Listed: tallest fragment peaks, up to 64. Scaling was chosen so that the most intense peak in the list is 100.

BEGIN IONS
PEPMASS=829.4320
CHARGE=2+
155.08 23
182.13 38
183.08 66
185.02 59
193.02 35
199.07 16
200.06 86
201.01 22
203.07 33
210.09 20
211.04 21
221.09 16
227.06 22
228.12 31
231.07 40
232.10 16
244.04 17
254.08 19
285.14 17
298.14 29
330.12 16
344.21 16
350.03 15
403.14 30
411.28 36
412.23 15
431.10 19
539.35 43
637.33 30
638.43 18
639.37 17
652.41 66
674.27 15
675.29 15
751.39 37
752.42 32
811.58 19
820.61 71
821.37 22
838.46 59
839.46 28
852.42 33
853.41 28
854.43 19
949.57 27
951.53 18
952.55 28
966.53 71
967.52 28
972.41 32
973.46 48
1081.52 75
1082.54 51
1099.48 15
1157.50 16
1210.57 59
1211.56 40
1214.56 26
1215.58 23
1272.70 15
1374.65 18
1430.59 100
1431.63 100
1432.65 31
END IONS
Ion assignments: 1430.59: y(11); 1431.63: y(11) isotope; 200.06: a(2); 1081.52: y(8); 966.53: y(7); 820.61: precursor-H2O(2+); 652.41: y(5); 1210.57: y(9); 838.46: y(6); 185.02: y(1); 1082.54: y(8) isotope; 539.35: y(4); 1211.56: y(9) isotope; 411.28: y(3); 228.12: b(2); 298.14: y(2); 967.52: y(7) isotope; 839.46: y(6) isotope; 949.57: y(7)-NH3; 211.04: b(2)-NH3; 210.09: b(2)-H2O; 431.10: b(4)-NH3; 285.14: b(3); 674.27: b(6)-H2O
Leading candidate: QVGYEDQWLQLLR(+10.01) (very high, 99%)
Mods: a heavy SILAC label on R13 | Mass error: -0.3 ppm | Cleavages seen: 11 of 12 | From protein: Multifunctional procollagen lysine hydroxylase and glycosyltransferase LH3 (PLOD3, O60568) | Species: Homo sapiens | Precursor neutral mass: 1656.849 Da | Order not fixed by the main ion series: Q1-V2

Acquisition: The sample derives from Homo sapiens. Source instrument: Orbitrap Fusion. Fragment tolerance: 0.5 m/z.